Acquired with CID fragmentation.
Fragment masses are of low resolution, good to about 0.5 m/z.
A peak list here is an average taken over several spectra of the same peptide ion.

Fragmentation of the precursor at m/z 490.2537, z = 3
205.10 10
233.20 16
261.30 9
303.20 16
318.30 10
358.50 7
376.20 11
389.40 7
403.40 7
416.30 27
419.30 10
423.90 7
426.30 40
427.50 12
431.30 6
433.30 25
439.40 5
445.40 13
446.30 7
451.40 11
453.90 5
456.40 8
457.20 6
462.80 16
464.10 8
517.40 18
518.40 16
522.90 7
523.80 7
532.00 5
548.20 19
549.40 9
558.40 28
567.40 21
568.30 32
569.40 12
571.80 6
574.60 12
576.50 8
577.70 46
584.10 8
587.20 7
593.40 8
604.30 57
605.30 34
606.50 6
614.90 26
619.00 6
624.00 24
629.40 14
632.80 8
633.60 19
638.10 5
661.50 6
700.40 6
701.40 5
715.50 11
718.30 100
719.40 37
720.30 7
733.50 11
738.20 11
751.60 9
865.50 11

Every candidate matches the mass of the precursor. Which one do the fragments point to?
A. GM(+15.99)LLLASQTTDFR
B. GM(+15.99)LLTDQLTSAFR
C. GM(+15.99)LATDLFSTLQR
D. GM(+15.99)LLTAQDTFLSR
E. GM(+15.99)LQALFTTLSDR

Option C: GM(+15.99)LATDLFSTLQR.

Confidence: 99%
Explained peaks:
718.30	b7
604.30	y5
719.40	b7 isotope
416.30	y3
624.00	y11-H2O^2+
517.40	y4
303.20	y2
865.50	b8
376.20	y6^2+
318.30	b3
205.10	b2
632.80	y11^2+
576.50	y10^2+
700.40	b7-H2O